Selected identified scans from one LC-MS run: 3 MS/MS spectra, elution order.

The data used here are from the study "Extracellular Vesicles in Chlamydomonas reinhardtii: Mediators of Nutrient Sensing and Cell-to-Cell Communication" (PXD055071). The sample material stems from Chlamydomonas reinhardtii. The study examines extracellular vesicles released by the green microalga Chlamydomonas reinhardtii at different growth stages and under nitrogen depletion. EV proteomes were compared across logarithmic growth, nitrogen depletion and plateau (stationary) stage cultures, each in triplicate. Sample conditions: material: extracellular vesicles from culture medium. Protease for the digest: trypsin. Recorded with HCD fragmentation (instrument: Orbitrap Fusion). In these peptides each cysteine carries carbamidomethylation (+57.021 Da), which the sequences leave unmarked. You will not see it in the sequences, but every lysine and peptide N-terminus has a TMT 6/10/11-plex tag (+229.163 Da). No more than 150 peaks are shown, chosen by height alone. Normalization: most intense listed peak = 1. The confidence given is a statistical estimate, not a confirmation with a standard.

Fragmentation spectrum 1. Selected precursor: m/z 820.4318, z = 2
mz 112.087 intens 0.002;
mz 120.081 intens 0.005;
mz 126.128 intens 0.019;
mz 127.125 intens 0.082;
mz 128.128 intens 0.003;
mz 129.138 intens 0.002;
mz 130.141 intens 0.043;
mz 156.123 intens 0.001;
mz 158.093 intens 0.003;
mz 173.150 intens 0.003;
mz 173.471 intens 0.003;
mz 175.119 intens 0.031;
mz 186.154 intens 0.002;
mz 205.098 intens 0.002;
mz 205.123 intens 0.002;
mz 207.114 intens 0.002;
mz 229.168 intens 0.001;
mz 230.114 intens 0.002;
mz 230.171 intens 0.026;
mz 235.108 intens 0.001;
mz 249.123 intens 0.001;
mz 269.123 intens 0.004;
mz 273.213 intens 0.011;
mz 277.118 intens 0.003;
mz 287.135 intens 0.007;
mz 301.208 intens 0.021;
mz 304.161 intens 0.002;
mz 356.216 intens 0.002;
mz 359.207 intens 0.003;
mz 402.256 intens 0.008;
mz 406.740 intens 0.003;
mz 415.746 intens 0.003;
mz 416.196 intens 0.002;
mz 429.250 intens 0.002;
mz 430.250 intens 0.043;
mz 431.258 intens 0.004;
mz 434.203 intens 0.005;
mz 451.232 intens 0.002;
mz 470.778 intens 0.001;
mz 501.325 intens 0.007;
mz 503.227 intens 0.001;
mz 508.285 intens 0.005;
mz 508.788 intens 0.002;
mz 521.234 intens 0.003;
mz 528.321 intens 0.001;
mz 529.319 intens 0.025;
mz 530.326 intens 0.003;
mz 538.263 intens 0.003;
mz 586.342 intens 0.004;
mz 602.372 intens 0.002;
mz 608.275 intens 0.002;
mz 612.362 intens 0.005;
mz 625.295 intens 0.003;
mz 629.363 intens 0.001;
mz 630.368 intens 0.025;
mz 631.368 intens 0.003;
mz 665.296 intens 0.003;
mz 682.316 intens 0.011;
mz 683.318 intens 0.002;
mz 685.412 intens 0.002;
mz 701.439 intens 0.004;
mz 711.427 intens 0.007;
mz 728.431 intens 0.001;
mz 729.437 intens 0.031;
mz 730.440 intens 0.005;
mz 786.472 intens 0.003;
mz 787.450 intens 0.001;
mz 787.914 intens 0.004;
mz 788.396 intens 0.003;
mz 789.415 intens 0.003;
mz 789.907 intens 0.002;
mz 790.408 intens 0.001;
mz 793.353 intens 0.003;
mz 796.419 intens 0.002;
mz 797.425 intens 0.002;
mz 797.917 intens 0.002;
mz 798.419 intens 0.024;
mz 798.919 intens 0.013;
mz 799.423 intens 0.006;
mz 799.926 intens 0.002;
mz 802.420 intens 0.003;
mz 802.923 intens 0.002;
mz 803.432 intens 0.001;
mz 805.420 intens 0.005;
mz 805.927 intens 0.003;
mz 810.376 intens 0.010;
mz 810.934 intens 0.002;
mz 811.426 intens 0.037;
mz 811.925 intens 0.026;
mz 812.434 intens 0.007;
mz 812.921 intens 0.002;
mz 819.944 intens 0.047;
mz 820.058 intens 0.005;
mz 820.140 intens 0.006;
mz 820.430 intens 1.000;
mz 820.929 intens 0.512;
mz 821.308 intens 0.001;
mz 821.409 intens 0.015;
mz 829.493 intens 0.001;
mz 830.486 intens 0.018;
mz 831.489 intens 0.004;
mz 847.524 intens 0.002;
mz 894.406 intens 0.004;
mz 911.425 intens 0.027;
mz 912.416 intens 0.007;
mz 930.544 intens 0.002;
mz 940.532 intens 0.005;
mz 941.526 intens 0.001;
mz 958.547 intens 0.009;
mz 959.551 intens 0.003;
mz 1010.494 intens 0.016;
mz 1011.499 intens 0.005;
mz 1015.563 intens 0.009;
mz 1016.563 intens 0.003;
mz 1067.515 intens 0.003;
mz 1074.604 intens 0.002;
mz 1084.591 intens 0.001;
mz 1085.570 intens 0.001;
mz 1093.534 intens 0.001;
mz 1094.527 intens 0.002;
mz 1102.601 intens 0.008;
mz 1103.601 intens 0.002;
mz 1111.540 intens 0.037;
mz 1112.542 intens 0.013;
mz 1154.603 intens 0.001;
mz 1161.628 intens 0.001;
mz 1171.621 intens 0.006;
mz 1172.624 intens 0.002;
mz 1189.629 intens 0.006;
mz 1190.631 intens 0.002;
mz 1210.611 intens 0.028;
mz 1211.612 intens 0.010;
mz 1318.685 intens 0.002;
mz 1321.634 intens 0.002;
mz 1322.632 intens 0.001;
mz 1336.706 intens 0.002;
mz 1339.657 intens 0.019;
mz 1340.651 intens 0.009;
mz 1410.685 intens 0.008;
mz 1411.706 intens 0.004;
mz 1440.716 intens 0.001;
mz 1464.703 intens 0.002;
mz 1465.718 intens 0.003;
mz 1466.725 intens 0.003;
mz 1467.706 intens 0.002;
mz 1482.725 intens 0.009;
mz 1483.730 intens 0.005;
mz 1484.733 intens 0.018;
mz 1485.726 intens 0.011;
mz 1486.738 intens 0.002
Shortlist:
* AEVTVTQGSSFER (almost certain)
Annotated peaks: [(112.09, "imm(R-17)"), (120.08, "imm(F)"), (126.13, "reporter ion"), (127.13, "reporter ion"), (128.13, "reporter ion"), (129.14, "reporter ion"), (130.14, "reporter ion"), (158.09, "y(1)-17"), (175.12, "y(1)"), (207.11, "internal-SF-28"), (230.11, "internal-TQ"), (230.17, "intact tag"), (235.11, "internal-SF"), (249.12, "internal-FE-28"), (273.21, "a(1)"), (277.12, "internal-FE"), (287.14, "y(2)-17"), (301.21, "b(1)"), (304.16, "y(2)"), (402.26, "a(2)"), (430.25, "b(2)"), (431.26, "b(2) 13C"), (434.20, "y(3)-17"), (451.23, "y(3)"), (501.33, "a(3)"), (521.23, "y(4)-17"), (529.32, "b(3)"), (530.33, "b(3) 13C"), (538.26, "y(4)"), (602.37, "a(4)"), (608.28, "y(5)-17"), (612.36, "b(4)-18"), (625.30, "y(5)"), (630.37, "b(4)"), (631.37, "b(4) 13C"), (665.30, "y(6)-17"), (682.32, "y(6)"), (683.32, "y(6) 13C"), (701.44, "a(5)"), (711.43, "b(5)-18"), (729.44, "b(5)"), (730.44, "b(5) 13C"), (793.35, "y(7)-17"), (810.38, "y(7)"), (811.43, "prec-18^2"), (811.93, "prec-18^2 13C"), (820.43, "prec^2"), (820.93, "prec^2 13C"), (830.49, "b(6)"), (831.49, "b(6) 13C"), (894.41, "y(8)-17"), (911.43, "y(8)"), (930.54, "a(7)"), (940.53, "b(7)-18"), (958.55, "b(7)"), (959.55, "b(7) 13C"), (1010.49, "y(9)"), (1011.50, "y(9) 13C"), (1015.56, "b(8)"), (1016.56, "b(8) 13C"), (1074.60, "a(9)"), (1084.59, "b(9)-18"), (1085.57, "b(9)-17"), (1093.53, "y(10)-18"), (1102.60, "b(9)"), (1103.60, "b(9) 13C"), (1111.54, "y(10)"), (1112.54, "y(10) 13C"), (1161.63, "a(10)"), (1171.62, "b(10)-18"), (1172.62, "b(10)-18 13C"), (1189.63, "b(10)"), (1190.63, "b(10) 13C"), (1210.61, "y(11)"), (1211.61, "y(11) 13C"), (1318.69, "b(11)-18"), (1321.63, "y(12)-18"), (1322.63, "y(12)-18 13C"), (1336.71, "b(11)"), (1339.66, "y(12)"), (1340.65, "y(12) 13C")]

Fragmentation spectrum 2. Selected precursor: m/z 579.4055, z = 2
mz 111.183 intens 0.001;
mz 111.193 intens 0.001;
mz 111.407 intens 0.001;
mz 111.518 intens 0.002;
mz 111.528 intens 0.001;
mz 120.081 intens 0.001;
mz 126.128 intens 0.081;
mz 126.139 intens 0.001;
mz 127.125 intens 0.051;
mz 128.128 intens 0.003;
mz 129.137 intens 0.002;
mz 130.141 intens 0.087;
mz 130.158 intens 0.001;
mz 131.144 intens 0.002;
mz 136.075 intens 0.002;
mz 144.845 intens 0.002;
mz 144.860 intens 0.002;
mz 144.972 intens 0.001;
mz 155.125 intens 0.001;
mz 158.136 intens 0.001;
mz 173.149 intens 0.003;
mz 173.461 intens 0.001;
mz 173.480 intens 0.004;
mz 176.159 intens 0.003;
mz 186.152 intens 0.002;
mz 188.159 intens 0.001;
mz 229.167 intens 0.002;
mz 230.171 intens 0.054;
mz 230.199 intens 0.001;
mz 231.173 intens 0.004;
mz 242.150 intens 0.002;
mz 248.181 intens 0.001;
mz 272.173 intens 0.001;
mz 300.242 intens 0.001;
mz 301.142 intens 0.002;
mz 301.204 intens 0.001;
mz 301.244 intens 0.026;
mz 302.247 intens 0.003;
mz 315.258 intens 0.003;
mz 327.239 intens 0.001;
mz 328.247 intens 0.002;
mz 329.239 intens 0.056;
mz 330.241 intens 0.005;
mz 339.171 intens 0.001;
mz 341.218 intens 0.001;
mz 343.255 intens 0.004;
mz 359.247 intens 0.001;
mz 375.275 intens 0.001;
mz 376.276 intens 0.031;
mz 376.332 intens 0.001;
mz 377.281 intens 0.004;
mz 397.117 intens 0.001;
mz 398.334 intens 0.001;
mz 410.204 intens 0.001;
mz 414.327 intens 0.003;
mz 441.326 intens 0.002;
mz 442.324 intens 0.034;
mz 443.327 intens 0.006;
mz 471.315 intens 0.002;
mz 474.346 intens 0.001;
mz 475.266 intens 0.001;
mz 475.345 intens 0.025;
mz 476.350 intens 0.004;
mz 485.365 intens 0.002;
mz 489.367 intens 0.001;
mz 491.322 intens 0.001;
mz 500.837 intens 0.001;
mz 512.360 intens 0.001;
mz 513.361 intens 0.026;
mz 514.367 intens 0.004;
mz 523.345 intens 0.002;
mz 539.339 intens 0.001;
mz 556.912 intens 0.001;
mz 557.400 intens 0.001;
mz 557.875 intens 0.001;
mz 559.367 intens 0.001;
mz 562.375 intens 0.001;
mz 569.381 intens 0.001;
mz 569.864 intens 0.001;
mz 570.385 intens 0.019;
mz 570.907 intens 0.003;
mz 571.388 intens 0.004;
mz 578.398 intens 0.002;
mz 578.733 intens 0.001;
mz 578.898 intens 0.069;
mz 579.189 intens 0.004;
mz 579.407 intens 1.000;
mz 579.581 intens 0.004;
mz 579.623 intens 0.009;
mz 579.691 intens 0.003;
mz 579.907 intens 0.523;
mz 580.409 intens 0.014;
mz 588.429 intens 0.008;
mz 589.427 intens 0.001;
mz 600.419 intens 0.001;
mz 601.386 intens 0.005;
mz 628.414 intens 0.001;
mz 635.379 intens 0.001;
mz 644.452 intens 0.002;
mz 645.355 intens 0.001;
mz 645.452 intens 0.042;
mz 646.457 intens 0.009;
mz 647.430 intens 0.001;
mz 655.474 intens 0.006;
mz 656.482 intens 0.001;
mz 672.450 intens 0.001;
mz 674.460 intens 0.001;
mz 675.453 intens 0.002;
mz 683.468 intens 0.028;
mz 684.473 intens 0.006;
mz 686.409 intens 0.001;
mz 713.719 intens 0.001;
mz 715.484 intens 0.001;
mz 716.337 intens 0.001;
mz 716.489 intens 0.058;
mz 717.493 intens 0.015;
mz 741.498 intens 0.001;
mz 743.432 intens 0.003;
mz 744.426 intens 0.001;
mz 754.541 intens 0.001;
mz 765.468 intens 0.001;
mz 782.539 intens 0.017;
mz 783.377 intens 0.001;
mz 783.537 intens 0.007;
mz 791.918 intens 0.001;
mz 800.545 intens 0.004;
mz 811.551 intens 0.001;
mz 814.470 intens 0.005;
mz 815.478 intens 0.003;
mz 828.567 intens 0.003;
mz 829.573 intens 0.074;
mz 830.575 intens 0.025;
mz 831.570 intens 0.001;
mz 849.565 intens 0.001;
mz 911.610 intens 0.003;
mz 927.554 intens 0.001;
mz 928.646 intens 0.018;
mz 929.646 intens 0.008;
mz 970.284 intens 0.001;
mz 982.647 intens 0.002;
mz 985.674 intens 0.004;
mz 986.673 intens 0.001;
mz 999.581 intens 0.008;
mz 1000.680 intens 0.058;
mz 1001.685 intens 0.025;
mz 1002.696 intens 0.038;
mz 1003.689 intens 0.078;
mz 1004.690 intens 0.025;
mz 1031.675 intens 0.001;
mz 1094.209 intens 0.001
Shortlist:
* VIAGIVK (almost certain)
Annotated peaks: [(126.13, "reporter ion"), (127.13, "reporter ion"), (128.13, "reporter ion"), (129.14, "reporter ion"), (130.14, "reporter ion"), (131.14, "reporter ion"), (230.17, "intact tag"), (231.17, "intact tag 13C"), (242.15, "internal-IAG"), (301.24, "a(1)"), (302.25, "a(1) 13C"), (329.24, "b(1)"), (330.24, "b(1) 13C"), (341.22, "internal-AGIV"), (359.25, "y(1)-17"), (376.28, "y(1)"), (377.28, "y(1) 13C"), (414.33, "a(2)"), (442.32, "b(2)"), (443.33, "b(2) 13C"), (475.35, "y(2)"), (476.35, "y(2) 13C"), (485.37, "a(3)"), (513.36, "b(3)"), (514.37, "b(3) 13C"), (570.39, "b(4)"), (571.39, "b(4) 13C"), (579.41, "prec^2"), (588.43, "y(3)"), (589.43, "y(3) 13C"), (645.45, "y(4)"), (646.46, "y(4) 13C"), (655.47, "a(5)"), (656.48, "a(5) 13C"), (683.47, "b(5)"), (684.47, "b(5) 13C"), (716.49, "y(5)"), (717.49, "y(5) 13C"), (754.54, "a(6)"), (782.54, "b(6)"), (783.54, "b(6) 13C"), (829.57, "y(6)"), (830.58, "y(6) 13C")]

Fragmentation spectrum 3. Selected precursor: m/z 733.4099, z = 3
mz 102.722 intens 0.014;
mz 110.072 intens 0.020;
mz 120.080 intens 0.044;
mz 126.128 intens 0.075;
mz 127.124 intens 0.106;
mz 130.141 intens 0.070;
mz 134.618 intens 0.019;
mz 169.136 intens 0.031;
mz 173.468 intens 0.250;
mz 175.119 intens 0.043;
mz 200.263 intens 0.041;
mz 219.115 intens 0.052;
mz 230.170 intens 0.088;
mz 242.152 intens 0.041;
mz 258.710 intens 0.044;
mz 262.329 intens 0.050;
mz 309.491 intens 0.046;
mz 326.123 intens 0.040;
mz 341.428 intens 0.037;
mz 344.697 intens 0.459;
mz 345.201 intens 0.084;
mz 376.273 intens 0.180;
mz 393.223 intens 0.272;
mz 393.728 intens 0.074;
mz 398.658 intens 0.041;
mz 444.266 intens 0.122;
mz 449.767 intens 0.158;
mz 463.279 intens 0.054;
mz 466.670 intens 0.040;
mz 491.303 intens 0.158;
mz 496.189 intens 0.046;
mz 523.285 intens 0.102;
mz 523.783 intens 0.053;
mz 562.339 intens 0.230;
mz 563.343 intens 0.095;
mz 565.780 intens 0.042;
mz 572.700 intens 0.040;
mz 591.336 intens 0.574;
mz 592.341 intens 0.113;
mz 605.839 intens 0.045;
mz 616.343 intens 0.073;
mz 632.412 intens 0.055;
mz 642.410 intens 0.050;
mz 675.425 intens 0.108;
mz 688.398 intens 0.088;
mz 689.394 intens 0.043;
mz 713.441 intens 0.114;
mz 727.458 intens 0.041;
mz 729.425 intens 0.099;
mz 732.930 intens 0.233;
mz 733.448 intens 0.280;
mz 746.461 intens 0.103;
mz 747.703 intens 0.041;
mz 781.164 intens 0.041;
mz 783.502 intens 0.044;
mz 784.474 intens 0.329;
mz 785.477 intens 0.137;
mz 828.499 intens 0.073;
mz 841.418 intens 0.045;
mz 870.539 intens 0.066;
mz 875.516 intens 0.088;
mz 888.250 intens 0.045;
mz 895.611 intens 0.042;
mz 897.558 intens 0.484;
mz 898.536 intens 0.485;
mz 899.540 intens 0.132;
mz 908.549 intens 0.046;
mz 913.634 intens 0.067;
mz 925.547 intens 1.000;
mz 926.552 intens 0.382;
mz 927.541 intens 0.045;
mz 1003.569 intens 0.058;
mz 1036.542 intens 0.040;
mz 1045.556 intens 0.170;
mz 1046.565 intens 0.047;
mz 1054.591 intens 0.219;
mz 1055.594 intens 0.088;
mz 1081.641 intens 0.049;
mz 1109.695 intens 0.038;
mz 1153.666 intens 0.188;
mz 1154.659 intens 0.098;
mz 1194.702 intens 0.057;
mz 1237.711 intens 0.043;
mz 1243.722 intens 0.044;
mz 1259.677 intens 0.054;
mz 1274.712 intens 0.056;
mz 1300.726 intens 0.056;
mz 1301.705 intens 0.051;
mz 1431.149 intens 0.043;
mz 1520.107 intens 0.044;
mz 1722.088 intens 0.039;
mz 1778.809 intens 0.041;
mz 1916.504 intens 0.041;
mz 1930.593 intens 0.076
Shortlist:
* VDFPPLM[Oxidation]VEPVLQLAER (almost certain)
Annotated peaks: [(120.08, "imm(F)"), (126.13, "reporter ion"), (127.12, "reporter ion"), (130.14, "reporter ion"), (175.12, "y(1)"), (230.17, "intact tag"), (444.27, "b(2)"), (463.28, "y(8)^2"), (591.34, "b(3)"), (592.34, "b(3) 13C"), (616.34, "y(5)"), (688.40, "b(4)"), (729.43, "y(6)"), (828.50, "y(7)"), (898.54, "b(6)"), (899.54, "b(6) 13C"), (925.55, "y(8)"), (926.55, "y(8) 13C"), (1045.56, "b(7)"), (1046.57, "b(7) 13C"), (1054.59, "y(9)"), (1055.59, "y(9) 13C"), (1153.67, "y(10)"), (1154.66, "y(10) 13C")]